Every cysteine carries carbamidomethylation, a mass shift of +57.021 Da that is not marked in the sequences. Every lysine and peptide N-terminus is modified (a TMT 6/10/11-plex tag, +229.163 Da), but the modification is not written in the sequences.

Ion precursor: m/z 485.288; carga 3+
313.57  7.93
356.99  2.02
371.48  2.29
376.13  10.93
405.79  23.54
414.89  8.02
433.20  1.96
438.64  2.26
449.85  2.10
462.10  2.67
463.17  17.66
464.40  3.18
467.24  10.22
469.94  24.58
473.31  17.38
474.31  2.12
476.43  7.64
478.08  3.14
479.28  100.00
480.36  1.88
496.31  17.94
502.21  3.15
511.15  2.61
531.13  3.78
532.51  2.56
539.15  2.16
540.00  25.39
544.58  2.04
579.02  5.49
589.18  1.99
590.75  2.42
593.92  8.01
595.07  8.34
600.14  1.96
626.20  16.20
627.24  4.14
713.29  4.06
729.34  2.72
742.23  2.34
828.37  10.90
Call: FM(+15.99)TVSGLPK, tentative; else FSMRNGKR, speculative
Marked peaks, assuming the first:
y1: 376.13
y2: 473.31
y2+i: 474.31
prec-H2O^3: 479.28
a2: 496.31
b8^2: 540.00

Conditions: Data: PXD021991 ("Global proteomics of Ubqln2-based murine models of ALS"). The study covers Homo sapiens and Mus musculus. Sample details: material: hippocampus; tmt channels: Ubqln2 knockout and wild type littermates mixed; method: TMT10-plex SPS-MS3, Orbitrap Fusion; fraction: 5. Peptides were produced with trypsin as the protease. The peptide ions were fragmented by CID. Fragment masses are of low resolution, good to about 0.5 m/z.